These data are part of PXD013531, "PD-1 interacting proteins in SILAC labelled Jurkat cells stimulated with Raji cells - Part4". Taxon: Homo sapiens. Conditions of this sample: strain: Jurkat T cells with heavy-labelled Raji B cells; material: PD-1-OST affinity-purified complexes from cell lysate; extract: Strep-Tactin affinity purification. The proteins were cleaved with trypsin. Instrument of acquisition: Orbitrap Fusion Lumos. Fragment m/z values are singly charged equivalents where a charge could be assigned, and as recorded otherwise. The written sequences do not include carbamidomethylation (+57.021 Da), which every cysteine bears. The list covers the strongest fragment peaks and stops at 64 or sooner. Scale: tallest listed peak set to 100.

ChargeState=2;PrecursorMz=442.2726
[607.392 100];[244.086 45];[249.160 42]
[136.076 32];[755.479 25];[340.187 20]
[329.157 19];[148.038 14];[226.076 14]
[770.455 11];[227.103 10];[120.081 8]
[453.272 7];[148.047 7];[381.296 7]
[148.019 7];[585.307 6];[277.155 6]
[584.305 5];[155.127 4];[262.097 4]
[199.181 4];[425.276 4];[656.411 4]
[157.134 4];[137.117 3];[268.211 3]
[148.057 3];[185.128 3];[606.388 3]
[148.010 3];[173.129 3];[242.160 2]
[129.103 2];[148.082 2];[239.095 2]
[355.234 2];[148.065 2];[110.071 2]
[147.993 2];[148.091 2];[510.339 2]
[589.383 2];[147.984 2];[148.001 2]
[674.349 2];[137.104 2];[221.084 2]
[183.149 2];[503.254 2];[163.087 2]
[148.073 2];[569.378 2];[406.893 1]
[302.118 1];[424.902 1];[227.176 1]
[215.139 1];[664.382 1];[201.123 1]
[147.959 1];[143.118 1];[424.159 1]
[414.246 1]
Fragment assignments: 136.076 -> imm Y, 137.117 -> y1-H2O, 155.127 -> y1, 199.181 -> internal LL-CO, 227.103 -> internal PE, 227.176 -> internal LL, 249.160 -> a2, 268.211 -> y2, 277.155 -> b2, 340.187 -> internal PEL, 381.296 -> y3, 453.272 -> internal PELL, 503.254 -> b4, 510.339 -> y4, 589.383 -> y5-H2O, 607.392 -> y5, 770.455 -> y6
Ranked matches:
* IYPELLK[+8.0142] (confident)
PTMs: a heavy SILAC label on K7; Formula: C37[13C]6H70N6[15N]2O11; Precursor error: +0.0 ppm; Explained intensity: 53%; Bond coverage: 6 of 6; Measured neutral mass: 882.531 Da; Residues whose order the peaks leave open: none